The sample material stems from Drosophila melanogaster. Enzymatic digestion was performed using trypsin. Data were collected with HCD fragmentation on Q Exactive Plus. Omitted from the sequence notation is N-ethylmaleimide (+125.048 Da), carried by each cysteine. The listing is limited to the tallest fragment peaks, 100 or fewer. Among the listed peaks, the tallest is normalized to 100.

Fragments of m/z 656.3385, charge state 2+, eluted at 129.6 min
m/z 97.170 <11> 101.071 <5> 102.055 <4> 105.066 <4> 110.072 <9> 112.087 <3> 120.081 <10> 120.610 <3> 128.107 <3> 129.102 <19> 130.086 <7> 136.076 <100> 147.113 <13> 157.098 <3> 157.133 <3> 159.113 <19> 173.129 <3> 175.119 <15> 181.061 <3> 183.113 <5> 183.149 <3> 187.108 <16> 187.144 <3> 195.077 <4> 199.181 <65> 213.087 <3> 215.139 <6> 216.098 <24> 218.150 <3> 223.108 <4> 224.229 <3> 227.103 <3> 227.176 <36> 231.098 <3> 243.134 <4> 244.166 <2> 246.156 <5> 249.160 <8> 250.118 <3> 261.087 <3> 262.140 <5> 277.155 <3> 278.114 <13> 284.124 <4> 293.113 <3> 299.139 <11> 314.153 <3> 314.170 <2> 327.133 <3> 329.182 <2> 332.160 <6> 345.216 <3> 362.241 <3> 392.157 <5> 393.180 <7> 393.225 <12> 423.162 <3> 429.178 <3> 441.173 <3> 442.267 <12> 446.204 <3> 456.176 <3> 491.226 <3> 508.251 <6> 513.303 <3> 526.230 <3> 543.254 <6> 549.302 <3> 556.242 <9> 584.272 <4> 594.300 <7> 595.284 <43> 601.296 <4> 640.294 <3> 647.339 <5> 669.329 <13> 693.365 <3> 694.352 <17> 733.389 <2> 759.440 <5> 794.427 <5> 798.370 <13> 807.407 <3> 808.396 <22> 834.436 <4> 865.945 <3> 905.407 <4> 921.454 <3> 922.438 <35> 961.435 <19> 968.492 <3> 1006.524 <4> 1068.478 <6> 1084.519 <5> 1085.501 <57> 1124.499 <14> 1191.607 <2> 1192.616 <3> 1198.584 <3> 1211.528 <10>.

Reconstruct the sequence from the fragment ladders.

Neutral mass 1310.662 Da (precursor m/z 656.3385, 2+).

Starting from water plus a proton (19.018), the y series reads from the C-terminus:
y1 175.119: +156.101 = R
y2 246.156: +71.037 = A
y3 393.225: +147.069 = F
y4 508.251: +115.026 = perhaps D
y5 595.284: +87.033 = S
y6 694.352: +99.068 = V
y7 808.396: +114.044 = N
y8 922.438: +114.042 = N
y9 1085.501: +163.063 = Y
y10 1198.584: +113.083 = L/I
From the final y ion to the full peptide (MH+): 113.09 = L/I

Reading, N- to C-terminus: LLYNNVS[115.026]FAR (unresolved stretches are given as masses). Any L could be I.

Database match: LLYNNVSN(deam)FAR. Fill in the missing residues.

115.026: N(deam), 115.027 by calculation
Whole peptide: calculated 1310.662 Da, measured 1310.662.

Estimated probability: 0.99
Matched peaks: 136.076 (imm. Y), 199.181 (a2), 1085.501 (y9), 595.284 (y5), 227.176 (b2), 922.438 (y8), 808.396 (y7), 159.113 (internal VS-CO), 694.352 (y6), 187.108 (internal VS), 175.119 (y1), 278.114 (internal YN), 393.225 (y3), 120.081 (imm. F), 249.160 (internal LY-CO), 543.254 (y9++), 508.251 (y4), 1068.478 (y9-NH3), 647.339 (p-H2O++), 246.156 (y2), 392.157 (internal YNN), 601.296 (b5-NH3), 905.407 (y8-NH3), 1198.584 (y10), 277.155 (internal LY), 491.226 (y4-NH3), 362.241 (a3), 250.118 (internal YN-CO), 112.087 (imm. R-NH3)